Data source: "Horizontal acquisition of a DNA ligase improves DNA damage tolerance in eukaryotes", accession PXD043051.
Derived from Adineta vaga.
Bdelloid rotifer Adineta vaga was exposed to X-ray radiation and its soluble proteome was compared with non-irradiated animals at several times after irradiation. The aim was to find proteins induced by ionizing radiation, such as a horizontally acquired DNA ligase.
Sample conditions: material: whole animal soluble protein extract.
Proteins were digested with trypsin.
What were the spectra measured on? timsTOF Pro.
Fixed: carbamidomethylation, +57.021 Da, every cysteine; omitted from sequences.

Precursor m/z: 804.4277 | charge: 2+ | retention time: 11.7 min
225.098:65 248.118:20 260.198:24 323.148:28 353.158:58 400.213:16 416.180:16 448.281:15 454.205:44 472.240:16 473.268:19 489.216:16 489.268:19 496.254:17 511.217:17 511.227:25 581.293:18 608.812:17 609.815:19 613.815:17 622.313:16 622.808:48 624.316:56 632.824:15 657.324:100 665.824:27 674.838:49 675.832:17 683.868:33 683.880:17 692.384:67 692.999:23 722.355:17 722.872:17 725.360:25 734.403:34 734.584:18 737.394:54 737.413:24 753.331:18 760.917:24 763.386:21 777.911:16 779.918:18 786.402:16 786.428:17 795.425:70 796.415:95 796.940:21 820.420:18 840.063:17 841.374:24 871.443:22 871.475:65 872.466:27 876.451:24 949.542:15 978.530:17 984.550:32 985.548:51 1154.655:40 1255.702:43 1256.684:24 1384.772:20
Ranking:
* SHQTGIIHSQATSIK [99%]
Chemical formula: C68H114N22O23 | Precursor error: -1.2 ppm | Backbone bonds with an ion: 10 of 14 | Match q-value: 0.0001
Annotation: 260.198: y2, 448.281: y4, 734.403: y7, 871.475: y8, 984.550: y9, 1154.655: y11, 1255.702: y12, 692.384: y13(2+), 760.917: y14(2+), 225.098: b2, 353.158: b3, 454.205: b4, 511.227: b5, 624.316: b6, 737.394: b7, 674.838: b13(2+), 683.868: y13-NH3(2+), 472.240: b9-H2O(2+), 622.313: b12-H2O(2+), 622.808: b12-NH3(2+), 665.824: b13-H2O(2+), 722.872: b14-NH3(2+), 795.425: p-H2O(2+)